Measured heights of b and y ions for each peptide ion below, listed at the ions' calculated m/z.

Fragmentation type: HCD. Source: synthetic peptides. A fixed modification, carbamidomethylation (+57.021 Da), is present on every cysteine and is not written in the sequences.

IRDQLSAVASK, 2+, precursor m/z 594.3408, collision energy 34
147.113 40 y1
234.145 89 y2
270.192 5 b2
305.182 49 y3
357.201 8 b6++
385.219 6 b3
392.719 12 b7++
404.250 8 y4
442.253 7 b8++
475.287 5 y5
477.772 2 b9++
513.278 6 b4
537.799 2 y10++
562.320 7 y6
626.362 9 b5
675.404 2 y7
713.394 15 b6
784.431 100 b7
883.500 74 b8
918.489 7 y9
954.537 63 b9
1041.569 27 b10

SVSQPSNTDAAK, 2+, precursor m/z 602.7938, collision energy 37
147.113 17 y1
187.108 44 b2
289.187 10 y3
402.198 14 b4
404.214 7 y4
505.262 5 y5
619.305 8 y6
706.337 11 y7
803.389 100 y8
1018.480 16 y10

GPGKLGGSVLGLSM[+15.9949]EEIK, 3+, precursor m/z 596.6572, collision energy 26
147.113 9 y1
155.081 1 b2
260.197 5 y2
327.682 1 b8++
340.198 8 b4
376.678 6 y6++
377.216 10 b9++
389.239 2 y3
433.220 10 y7++
433.758 5 b10++
453.282 5 b5
461.731 8 y8++
462.269 5 b11++
510.303 6 b6
518.273 30 y9++
518.282 30 y4
562.327 1 b13++
567.325 2 b7
567.807 1 y10++
654.357 18 b8
665.317 12 y5
700.366 2 b15++
752.349 62 y6
753.425 70 b9
764.887 4 b16++
817.445 4 y16++
821.429 1 b17++
865.434 20 y7
866.509 17 b10
922.455 100 y8
1035.539 16 y9

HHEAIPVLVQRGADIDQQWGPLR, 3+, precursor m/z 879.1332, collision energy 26
275.125 64 b2
404.168 7 b3
475.205 8 b4
588.289 27 b5
762.408 14 b14++
869.953 6 y15++
876.463 15 b16++
884.474 15 y7
1024.555 71 y18++
1081.097 13 y19++
1112.585 9 y9
1116.616 33 y20++
1181.137 100 y21++
1249.667 14 y22++

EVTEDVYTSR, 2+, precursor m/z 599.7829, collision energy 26
175.119 2 y1
229.118 21 b2
262.151 8 y2
330.166 4 b3
363.199 24 y3
435.204 1 y7++
459.209 2 b4
485.727 22 y8++
526.262 64 y4
535.262 2 y9++
574.235 4 b5
625.330 28 y5
673.304 2 b6
740.357 65 y6
869.400 36 y7
970.448 100 y8
1069.516 2 y9

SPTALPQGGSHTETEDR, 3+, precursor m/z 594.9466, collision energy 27
175.119 10 y1
185.092 13 b2
286.140 4 b3
290.146 4 y2
357.177 10 b4
470.261 10 b5
520.236 3 y4
608.763 4 y11++
632.302 9 b13++
649.279 16 y5
657.289 100 y12++
713.831 18 y13++
749.350 15 y14++
750.326 10 y6
799.874 18 y15++